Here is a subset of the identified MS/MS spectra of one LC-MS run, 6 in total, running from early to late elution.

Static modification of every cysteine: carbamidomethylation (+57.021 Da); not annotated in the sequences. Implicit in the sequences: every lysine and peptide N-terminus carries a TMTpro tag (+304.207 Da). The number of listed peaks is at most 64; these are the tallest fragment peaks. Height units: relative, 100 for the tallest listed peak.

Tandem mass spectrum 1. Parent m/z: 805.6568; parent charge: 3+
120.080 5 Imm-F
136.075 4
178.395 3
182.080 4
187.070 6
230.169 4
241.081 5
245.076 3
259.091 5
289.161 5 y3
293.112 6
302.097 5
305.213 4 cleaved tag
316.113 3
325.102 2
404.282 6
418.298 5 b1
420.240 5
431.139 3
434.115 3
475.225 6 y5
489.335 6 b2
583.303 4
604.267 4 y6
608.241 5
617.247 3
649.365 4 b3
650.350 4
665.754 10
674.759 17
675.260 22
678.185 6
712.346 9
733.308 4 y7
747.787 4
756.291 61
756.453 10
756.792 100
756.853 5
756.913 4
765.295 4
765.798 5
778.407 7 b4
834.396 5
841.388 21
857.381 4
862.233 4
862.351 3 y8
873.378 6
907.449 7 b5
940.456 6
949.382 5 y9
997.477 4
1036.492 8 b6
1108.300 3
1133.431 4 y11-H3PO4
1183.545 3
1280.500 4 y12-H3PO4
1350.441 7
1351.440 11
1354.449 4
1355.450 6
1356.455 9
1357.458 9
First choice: IACEEEFS(+79.97)DSEEEGEGGR selected as M+1
Reliability: fairly high
Mods: phosphorylation on S8
Protein match: Histone deacetylase 1 (HDAC1, Q13547)
Residues: 414-431
Species: Homo sapiens
Order taken from the database: F7-D9, G14-E15, G16-R18

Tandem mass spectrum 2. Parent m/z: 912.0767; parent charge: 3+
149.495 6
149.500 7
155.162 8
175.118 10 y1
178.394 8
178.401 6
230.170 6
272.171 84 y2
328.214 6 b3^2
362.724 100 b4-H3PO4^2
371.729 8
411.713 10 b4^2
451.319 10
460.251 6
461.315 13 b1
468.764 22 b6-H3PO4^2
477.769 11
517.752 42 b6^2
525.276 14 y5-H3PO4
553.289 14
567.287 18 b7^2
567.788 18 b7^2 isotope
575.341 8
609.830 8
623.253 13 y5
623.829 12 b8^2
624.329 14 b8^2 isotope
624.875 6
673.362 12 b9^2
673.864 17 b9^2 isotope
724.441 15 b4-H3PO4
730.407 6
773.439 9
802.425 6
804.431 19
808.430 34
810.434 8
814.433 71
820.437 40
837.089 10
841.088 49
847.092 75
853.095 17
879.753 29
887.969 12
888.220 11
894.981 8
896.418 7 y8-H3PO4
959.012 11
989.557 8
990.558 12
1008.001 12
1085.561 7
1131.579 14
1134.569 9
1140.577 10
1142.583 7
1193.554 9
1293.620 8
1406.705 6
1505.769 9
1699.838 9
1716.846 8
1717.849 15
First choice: RPPS(+79.97)PDVIVLS(+79.97)DNEQPSS(+79.97)PR
Reliability: fairly high
Mods: phosphorylation on S4, phosphorylation on S11 and phosphorylation on S18
Protein match: Transcriptional repressor p66-alpha (GATAD2A, Q86YP4)
Residues: 97-116
Species: Homo sapiens
Order taken from the database: P5-D6, L10-Q15, P16-S18

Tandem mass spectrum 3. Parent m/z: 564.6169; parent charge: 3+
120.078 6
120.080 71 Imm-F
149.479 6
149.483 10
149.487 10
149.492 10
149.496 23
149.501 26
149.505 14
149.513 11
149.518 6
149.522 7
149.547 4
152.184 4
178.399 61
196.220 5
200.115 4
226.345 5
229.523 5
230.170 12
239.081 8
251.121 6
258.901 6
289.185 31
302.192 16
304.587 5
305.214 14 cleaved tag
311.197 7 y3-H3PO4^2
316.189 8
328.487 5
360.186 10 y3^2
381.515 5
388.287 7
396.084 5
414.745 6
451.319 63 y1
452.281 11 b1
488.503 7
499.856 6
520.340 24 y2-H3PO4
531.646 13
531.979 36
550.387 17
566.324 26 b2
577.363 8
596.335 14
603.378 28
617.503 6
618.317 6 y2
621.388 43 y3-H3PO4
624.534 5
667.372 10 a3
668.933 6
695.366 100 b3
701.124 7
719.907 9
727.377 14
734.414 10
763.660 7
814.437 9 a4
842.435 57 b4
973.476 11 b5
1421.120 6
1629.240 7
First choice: FNEFMTS(+79.97)K
Reliability: high
Mods: phosphorylation on S7
Protein match: Formin-binding protein 1 (FNBP1, Q96RU3)
Residues: 371-378
Species: Homo sapiens
Order taken from the database: none

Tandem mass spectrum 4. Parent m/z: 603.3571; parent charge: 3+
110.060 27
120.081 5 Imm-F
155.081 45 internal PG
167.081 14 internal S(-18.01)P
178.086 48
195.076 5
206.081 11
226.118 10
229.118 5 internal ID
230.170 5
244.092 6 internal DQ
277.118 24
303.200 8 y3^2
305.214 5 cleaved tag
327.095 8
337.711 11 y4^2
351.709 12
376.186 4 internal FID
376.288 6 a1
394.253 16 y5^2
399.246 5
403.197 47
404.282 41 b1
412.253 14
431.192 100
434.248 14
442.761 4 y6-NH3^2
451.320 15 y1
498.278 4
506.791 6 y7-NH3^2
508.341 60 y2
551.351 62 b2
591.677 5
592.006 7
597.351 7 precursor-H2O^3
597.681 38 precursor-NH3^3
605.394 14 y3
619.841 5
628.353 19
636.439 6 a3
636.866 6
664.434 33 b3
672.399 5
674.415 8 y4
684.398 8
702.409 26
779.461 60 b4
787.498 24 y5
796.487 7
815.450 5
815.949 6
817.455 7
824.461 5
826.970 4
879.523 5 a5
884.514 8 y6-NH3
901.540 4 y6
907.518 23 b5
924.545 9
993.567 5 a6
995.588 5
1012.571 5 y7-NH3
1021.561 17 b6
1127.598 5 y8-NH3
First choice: VFIDQNLS(-18.01)PGK
Reliability: fairly high
Mods: dehydration on S8
Protein match: Transcription factor Dp-1 (TFDP1, Q14186)
Residues: 16-26
Species: Homo sapiens
Order taken from the database: none

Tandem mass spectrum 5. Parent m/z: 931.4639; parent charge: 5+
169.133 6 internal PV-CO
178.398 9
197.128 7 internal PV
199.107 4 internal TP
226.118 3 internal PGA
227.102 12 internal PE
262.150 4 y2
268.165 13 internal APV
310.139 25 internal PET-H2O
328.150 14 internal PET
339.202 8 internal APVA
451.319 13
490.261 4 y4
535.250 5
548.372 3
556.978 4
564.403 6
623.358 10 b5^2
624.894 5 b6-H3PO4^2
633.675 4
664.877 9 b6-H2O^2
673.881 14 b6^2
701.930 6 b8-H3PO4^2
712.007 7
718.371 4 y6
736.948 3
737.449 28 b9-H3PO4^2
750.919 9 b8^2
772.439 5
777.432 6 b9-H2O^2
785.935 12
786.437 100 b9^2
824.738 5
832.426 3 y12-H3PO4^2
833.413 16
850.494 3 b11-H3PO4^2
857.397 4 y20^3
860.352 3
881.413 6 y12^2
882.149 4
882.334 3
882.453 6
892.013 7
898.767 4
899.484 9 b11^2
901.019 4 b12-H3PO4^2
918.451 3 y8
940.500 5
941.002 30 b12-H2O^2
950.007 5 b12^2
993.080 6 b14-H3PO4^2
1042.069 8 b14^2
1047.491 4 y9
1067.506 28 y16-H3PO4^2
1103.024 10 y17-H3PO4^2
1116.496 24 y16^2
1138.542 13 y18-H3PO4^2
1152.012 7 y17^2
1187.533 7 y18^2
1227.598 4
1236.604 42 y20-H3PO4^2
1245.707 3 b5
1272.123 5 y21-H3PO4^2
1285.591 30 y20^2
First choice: KLT(+79.97)VDTPGAPETLAPVAAPEEDKDS(+79.97)EAEVEVESR selected as M+1
Reliability: fairly high
Mods: phosphorylation on T3 and phosphorylation on S25
Protein match: Ski oncogene (SKI, P12755)
Residues: 456-489
Species: Homo sapiens
Order taken from the database: K1-D5, P7-G8, P10-E11, L13-A14, P15-V16, P19-D22, K23-S25, A27-E28, V29-E30, V31-E32, S33-R34

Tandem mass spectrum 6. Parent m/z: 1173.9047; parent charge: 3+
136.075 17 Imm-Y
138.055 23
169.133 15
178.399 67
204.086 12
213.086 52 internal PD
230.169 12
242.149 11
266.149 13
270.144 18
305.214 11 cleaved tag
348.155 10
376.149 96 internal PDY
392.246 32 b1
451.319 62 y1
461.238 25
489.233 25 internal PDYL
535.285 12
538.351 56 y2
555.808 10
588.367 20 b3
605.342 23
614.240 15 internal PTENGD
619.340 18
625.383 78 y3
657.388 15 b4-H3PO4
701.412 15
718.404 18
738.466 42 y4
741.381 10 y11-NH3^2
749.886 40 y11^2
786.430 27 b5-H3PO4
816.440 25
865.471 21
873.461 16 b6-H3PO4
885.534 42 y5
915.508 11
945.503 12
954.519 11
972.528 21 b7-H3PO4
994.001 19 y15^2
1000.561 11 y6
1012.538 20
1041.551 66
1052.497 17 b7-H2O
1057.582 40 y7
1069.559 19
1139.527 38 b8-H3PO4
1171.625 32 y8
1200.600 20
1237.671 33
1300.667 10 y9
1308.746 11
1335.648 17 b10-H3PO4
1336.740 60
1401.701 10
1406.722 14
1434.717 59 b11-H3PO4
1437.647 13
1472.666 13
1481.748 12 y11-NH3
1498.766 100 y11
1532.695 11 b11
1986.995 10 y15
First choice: SPVS(+79.97)ESVS(+79.97)PVVPDYLPTENGDFLSSK selected as M+1
Reliability: fairly high
Alternatives: SPVSES(+79.97)VS(+79.97)PVVPDYLPTENGDFLSSK selected as M+1, very low
Mods: phosphorylation on S4 and phosphorylation on S8
Protein match: Bridge-like lipid transfer protein family member 3B (BLTP3B, A0JNW5)
Residues: 884-909
Species: Homo sapiens
Order taken from the database: P2-V3, S4-V11, P12-L15, P16-T17

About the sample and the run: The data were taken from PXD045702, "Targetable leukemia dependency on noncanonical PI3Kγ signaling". Sample: Homo sapiens. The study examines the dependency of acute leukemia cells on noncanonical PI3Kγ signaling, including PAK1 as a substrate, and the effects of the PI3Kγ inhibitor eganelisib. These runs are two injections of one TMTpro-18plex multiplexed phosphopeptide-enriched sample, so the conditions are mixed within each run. Experimental condition: extract: phosphopeptide enrichment (Fe-NTA). The protein sample was treated with trypsin for digestion. Precursors were fragmented using HCD; instrument: Orbitrap Fusion Lumos.